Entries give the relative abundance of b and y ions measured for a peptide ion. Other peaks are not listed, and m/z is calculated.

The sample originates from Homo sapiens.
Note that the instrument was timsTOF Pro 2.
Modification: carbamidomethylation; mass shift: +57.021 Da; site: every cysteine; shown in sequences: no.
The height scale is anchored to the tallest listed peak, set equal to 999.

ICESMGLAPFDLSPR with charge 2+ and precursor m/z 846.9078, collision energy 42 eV
359.204 790 y3
472.288 999 y4
490.197 331 b4
587.315 364 y5
734.383 655 y6
831.436 979 y7
862.380 283 b8
902.473 533 y8
1015.557 398 y9
1072.579 479 y10
1203.619 391 y11

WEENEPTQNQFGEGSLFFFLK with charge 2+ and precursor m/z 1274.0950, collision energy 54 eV
407.265 892 y3
554.334 429 y4
688.257 586 b5
701.402 999 y5
1291.672 528 y11
1403.586 421 b11
1661.832 586 y14

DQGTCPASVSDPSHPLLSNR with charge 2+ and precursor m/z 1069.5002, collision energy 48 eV
244.093 999 b2
699.415 421 y6
836.474 874 y7
1020.559 749 y9
1439.586 70 b14